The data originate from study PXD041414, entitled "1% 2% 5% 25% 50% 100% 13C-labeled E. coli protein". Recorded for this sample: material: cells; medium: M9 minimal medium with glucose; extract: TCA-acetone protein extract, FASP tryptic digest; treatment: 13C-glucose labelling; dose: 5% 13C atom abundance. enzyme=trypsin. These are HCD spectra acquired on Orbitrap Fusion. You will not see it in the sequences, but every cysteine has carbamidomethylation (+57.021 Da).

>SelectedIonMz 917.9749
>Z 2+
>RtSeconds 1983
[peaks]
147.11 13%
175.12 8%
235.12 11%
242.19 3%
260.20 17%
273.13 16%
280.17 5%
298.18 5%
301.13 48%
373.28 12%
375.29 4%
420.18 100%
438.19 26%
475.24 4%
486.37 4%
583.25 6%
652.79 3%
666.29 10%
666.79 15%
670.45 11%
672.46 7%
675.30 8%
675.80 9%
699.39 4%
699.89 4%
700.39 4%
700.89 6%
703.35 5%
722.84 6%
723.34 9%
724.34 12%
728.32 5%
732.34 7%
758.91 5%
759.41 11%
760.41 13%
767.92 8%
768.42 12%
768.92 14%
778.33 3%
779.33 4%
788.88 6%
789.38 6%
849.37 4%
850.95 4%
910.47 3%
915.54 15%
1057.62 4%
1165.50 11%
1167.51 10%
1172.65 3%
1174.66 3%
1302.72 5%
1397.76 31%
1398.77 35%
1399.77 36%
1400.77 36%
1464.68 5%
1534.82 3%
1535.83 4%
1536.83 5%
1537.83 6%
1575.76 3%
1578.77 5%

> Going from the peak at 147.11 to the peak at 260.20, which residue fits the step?
The separation is 113.09, consistent with leucine or isoleucine (L/I) at residue mass 113.08.

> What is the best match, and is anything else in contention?
HYHPQDATTNPSLLLK
Confidence in the match: confident, 99%

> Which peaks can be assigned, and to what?
147.11,y1
235.12,internal HP
242.19,y2-H2O
260.20,y2
273.13,a2
280.17,internal PSL-H2O
298.18,internal PSL
301.13,b2
373.28,y3
420.18,b3-H2O
438.19,b3
486.37,y4
583.25,b10++
666.29,b12-H2O++
666.79,b12-H2O++ M+1
670.45,y6
675.30,b12++
675.80,b12++ M+1
699.39,y13++
699.89,y13++ M+1
700.39,y13++ M+2
700.89,y13++ M+3
722.84,b13-H2O++
723.34,b13-H2O++ M+1
758.91,y14-H2O++
767.92,y14++
768.42,y14++ M+1
768.92,y14++ M+2
778.33,b6
849.37,b7
1057.62,y10
1165.50,b10
1172.65,y11
1397.76,y13
1398.77,y13 M+1
1399.77,y13 M+2
1400.77,y13 M+3
1534.82,y14
1535.83,y14 M+1
1536.83,y14 M+2
1537.83,y14 M+3
1575.76,b14

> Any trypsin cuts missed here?
The peptide contains none.

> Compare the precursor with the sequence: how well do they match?
The theoretical m/z is 917.9759, which gives an error of -1.1 ppm.

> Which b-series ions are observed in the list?
b2, b3, b6, b7, b10, b12 and b14.

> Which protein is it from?
Transaldolase A (talA, P0A869), residues 25 to 40.